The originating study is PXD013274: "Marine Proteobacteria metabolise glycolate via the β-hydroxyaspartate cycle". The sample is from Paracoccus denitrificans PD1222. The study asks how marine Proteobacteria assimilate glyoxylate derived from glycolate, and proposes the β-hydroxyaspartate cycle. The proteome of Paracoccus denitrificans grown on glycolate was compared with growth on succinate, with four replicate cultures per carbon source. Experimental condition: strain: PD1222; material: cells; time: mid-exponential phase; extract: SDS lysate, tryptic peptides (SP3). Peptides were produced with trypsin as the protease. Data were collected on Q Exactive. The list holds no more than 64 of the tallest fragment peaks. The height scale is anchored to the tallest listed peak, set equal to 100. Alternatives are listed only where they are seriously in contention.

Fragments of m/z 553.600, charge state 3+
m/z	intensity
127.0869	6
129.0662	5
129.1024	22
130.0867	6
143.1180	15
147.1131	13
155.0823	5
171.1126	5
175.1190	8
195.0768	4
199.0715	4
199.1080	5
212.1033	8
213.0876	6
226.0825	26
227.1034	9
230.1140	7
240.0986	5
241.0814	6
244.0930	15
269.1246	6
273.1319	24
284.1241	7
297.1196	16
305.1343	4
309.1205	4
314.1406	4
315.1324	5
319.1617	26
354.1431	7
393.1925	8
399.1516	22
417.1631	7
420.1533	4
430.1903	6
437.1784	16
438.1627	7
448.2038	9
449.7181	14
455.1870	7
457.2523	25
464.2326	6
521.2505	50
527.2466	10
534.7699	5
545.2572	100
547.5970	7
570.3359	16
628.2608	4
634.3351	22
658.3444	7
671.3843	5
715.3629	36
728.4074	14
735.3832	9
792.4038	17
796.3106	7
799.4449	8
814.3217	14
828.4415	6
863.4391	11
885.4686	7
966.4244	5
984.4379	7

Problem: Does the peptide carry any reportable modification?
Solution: The answer is no.

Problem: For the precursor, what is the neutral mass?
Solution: With 1.00728 as the proton mass, (m/z − 1.00728) × 3 = 1657.778 Da.

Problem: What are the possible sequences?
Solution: QEGSKDEGLGLPEGDK (prob. 99%)

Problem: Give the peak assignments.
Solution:
y5 545.2572
y7 715.3629
y3 319.1617
y5^2+ 273.1319
y1-H2O 129.1024
int PEGD 399.1516
b3-H2O 297.1196
int GL-CO 143.1180
b8-NH3 814.3217
y1 147.1131
y5-H2O 527.2466
int PE 227.1034
y4 448.2038
a2 230.1140
precursor-H2O^3+ 547.5970
y9 885.4686
int PEG 284.1241
y6 658.3444
b2-NH3 241.0814
y4-H2O 430.1903
y1-NH3 130.0867
y8 828.4415
b3 315.1324
int PE-CO 199.1080
int GL 171.1126
b2-H2O 240.0986
b6-NH3 628.2608
b6-H2O^2+ 314.1406
Likely also present: ENAGTLGAAM(ox)R, 2+, precursor 553.77. Ions: y1 175.1190, b2 244.0930, y3 393.1925, y4 464.2326, y5 521.2505, y6 634.3351, y7 735.3832, y8 792.4038, y9 863.4391